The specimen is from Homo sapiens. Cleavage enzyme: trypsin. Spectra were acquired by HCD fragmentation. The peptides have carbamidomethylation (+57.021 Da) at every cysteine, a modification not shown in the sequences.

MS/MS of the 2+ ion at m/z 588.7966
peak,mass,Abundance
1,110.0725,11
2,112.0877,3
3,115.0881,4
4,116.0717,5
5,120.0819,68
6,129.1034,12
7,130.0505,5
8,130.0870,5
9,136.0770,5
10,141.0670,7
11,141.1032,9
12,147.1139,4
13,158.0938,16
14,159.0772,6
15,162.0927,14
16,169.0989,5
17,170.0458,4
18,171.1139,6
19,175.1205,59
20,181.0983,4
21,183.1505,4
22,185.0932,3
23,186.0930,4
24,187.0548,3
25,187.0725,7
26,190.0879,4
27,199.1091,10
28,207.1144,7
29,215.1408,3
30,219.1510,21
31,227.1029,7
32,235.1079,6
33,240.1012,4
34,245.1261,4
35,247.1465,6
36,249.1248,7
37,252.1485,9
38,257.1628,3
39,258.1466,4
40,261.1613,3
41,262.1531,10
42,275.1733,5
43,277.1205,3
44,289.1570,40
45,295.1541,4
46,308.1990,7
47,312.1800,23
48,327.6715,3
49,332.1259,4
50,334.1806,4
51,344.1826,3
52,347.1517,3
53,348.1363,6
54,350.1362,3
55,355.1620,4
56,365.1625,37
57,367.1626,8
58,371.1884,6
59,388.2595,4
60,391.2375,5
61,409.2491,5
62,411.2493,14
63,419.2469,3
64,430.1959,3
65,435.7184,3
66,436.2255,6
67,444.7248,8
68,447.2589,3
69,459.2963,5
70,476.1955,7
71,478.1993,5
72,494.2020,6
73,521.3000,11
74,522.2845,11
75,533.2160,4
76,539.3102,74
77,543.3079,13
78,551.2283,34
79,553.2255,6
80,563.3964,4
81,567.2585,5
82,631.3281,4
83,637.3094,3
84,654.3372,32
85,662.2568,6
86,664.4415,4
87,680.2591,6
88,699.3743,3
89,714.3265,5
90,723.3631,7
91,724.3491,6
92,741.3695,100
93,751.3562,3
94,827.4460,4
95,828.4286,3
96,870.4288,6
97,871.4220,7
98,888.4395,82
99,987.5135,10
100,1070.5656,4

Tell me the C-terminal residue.
It is arginine (R).

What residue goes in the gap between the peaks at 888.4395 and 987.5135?
That is a gap of 99.0740, so it matches valine (V) (residue mass 99.0684).

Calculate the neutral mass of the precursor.
1175.579 Da, which is the difference m/z − 1.00728 multiplied by 2.

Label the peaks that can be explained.
175.12: y1
312.18: y2
411.25: y3
539.31: y4
654.34: y5
327.67: y5^2
741.37: y6
371.19: y6^2
888.44: y7
444.72: y7^2
987.51: y8
190.09: b1
289.16: b2
436.23: b3
158.09: y1-17
295.15: y2-17
521.30: y4-18
522.28: y4-17
637.31: y5-17
723.36: y6-18
724.35: y6-17
870.43: y7-18
435.72: y7-18^2
162.09: a1
261.16: a2
207.11: internal FS-28
219.15: internal VF-28
235.11: internal FS
247.15: internal VF
332.13: internal FSD-18
334.18: internal VFS
350.14: internal FSD
430.20: internal SDQV
478.20: internal FSDQ
110.07: imm(H)
112.09: imm(R-17)
120.08: imm(F)

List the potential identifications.
[Acetyl]-FVFSDQVHR (0.99)

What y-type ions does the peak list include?
y1, y2, y3, y4, y5, y6, y7 and y8.

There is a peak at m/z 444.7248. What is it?
Identity of m/z 444.7248: y7^2 - the last 7 residues (FSDQVHR), charge 2+.

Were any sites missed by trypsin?
No missed cleavages.

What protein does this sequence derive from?
1-aminocyclopropane-1-carboxylate synthase-like protein 1 (ACCS, Q96QU6), residues 458 to 466.